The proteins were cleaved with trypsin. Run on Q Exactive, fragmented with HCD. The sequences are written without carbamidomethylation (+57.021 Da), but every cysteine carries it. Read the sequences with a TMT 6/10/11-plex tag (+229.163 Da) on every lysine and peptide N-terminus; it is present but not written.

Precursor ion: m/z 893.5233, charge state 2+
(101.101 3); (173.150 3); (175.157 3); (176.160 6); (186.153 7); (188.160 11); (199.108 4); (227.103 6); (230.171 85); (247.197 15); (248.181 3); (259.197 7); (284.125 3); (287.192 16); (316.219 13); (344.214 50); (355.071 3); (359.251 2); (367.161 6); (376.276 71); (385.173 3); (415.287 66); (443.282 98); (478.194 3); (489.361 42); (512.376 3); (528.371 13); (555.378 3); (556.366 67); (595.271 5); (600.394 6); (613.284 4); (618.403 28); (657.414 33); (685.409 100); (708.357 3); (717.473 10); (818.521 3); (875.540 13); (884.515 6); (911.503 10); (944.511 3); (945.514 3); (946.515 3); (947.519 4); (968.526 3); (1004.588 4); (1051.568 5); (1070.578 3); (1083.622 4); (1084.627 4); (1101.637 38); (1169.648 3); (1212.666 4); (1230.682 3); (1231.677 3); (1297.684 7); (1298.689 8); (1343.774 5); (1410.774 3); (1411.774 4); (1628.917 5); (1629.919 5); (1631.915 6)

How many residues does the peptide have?
A total of 13 residues.

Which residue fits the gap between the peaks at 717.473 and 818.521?
The residue matching the gap of 101.048 is threonine (T), residue mass 101.048.

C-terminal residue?
K, lysine.

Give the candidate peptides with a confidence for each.
GGVLEPEGTVEIK
P(correct): 0.99
Not ruled out: nothing close

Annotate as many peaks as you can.
376.276 = y1 | 489.361 = y2 | 618.403 = y3 | 717.473 = y4 | 818.521 = y5 | 875.540 = y6 | 1004.588 = y7 | 1101.637 = y8 | 1230.682 = y9 | 1343.774 = y10 | 287.192 = b1 | 344.214 = b2 | 443.282 = b3 | 556.366 = b4 | 685.409 = b5 | 911.503 = b7 | 968.526 = b8 | 1297.684 = b11 | 1410.774 = b12 | 359.251 = y1-17 | 600.394 = y3-18 | 1083.622 = y8-18 | 1212.666 = y9-18 | 1051.568 = b9-18 | 259.197 = a1 | 316.219 = a2 | 415.287 = a3 | 528.371 = a4 | 657.414 = a5 | 884.515 = precursor-18(2+) | 199.108 = int(EP-28) | 227.103 = int(EP) | 284.125 = int(PEG) | 385.173 = int(PEGT) | 613.284 = int(PEGTVE) | 230.171 = cleaved tag | 1084.627 = y8-18 isotope | 1231.677 = y9 isotope | 1298.689 = b11 isotope | 1411.774 = b12 isotope